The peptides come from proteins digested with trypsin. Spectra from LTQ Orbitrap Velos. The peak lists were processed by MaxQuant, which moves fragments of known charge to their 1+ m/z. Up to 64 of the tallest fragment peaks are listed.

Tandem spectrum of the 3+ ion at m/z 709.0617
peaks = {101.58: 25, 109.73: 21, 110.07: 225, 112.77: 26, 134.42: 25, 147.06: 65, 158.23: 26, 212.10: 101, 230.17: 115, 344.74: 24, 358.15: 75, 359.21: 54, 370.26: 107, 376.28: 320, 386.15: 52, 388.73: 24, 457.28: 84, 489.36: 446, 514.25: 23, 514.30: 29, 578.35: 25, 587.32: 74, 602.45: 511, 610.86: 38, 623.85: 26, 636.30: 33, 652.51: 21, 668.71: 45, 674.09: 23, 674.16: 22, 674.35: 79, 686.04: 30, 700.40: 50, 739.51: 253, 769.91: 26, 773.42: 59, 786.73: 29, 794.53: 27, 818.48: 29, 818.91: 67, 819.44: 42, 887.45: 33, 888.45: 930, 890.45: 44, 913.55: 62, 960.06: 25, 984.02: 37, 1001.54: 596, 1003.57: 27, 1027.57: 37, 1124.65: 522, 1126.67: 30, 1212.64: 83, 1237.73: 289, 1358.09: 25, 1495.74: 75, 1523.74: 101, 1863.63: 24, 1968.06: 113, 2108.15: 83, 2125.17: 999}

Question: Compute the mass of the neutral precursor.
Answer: 2124.163 Da; that is (m/z − 1.00728) times 3.

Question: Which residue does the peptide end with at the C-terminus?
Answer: Lysine, written K.

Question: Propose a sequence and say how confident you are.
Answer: [TMT6plex]-EVESVDLPNC[Propionamide]HLIK[TMT6plex]
Match probability: 0.99
Runners-up: nothing close

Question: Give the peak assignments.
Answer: 376.28 -> y1 +K[TMT6plex], 489.36 -> y2 +I, 602.45 -> y3 +L, 739.51 -> y4 +H, 370.26 -> y4 2+, 913.55 -> y5 +C[Propionamide], 457.28 -> y5 2+, 514.30 -> y6 2+ +N, 1124.65 -> y7 +P, 1237.73 -> y8 +L, 359.21 -> b1 +[TMT6plex]-E, 587.32 -> b3 +VE, 674.35 -> b4 +S, 773.42 -> b5 +V, 888.45 -> b6 +D, 1001.54 -> b7 +L, 1212.64 -> b9 +PN, 1523.74 -> b11 +C[Propionamide]H, 818.91 -> b12 2+ +L, 610.86 -> y8-NH3 2+, 1495.74 -> a11, 2125.17 -> precursor, 212.10 -> int PN, 386.15 -> int PNC[Propionamide], 110.07 -> H immonium, 230.17 -> intact tag

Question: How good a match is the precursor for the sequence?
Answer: With a calculated m/z of 709.0624, the error comes to -1.0 ppm.

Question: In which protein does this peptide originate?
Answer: Serum paraoxonase/arylesterase 2 (Pon2, Q62086), residues 33 to 46.

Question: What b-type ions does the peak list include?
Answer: b1, b3, b4, b5, b6, b7, b9, b11 and b12.

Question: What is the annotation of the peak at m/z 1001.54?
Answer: It is b7 at m/z 1001.54: the first 7 residues (EVESVDL), charge 1+.